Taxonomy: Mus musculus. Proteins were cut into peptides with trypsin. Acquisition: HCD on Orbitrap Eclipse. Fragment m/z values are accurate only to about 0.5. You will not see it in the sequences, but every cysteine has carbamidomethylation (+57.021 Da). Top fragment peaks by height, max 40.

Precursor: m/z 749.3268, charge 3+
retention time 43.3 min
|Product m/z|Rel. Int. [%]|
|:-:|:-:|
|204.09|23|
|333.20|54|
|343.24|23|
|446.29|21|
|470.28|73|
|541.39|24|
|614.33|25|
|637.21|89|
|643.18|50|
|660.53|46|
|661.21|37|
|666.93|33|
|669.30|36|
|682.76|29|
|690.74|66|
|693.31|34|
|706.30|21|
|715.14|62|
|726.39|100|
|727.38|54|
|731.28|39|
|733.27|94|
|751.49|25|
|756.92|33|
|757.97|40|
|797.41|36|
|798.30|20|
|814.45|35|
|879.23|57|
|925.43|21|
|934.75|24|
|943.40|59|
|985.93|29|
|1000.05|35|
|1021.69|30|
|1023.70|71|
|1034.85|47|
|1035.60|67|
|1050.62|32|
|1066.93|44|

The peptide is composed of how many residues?
Its length is 18 residues.

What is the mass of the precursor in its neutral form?
Mass (neutral) 2244.959 Da, computed as (m/z − 1.00728) × 3.

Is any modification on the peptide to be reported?
The answer is no.

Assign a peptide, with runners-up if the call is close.
LSCEELESQHQQEAEDWK
Chance of being right: 99%

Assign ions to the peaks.
  333.20 y2
  343.24 b3-H2O
  682.76 y16+++
  693.31 y11++
  757.97 y12++
  814.45 y13++
  879.23 y14++
  934.75 y15-H2O++ or y15-NH3++
  943.40 y15++
  1023.70 y16++
  1050.62 b17++
  1066.93 y17++

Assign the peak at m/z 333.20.
The peak at m/z 333.20 belongs to y2, i.e. the last 2 residues (WK), charge 1+.